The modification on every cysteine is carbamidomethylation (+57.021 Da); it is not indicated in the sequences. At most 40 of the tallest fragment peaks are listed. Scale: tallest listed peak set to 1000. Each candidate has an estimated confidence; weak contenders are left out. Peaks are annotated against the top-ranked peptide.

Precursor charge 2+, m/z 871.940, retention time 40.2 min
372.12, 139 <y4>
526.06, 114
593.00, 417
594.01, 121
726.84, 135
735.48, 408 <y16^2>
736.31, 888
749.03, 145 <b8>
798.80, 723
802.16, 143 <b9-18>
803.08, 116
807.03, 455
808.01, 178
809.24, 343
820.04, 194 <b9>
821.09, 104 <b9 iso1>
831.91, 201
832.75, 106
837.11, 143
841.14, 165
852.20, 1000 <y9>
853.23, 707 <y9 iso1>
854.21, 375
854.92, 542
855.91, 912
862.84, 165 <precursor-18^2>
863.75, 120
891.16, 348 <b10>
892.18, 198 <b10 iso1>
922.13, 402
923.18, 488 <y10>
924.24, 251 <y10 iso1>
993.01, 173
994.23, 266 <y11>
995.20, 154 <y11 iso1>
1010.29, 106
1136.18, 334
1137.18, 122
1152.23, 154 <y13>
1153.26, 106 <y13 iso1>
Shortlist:
* GTDFAVSAAAPQSPAPAGK (90%)
Mods: none | Molecular formula: C76H119N21O26 | Monoisotopic mass: 1741.8635 Da | Bonds covered: 6 of 18 | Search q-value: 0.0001 | Precursor neutral mass: 1741.865 Da

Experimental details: Untargeted LC-MS runs of samples labelled Opuntia (prickly pear cactus), in two groups coded E and EndoR that were acquired on different occasions. Proteins were proteolysed with trypsin. These are CID spectra. Fragments were measured at unit resolution, so match them within 0.5 m/z.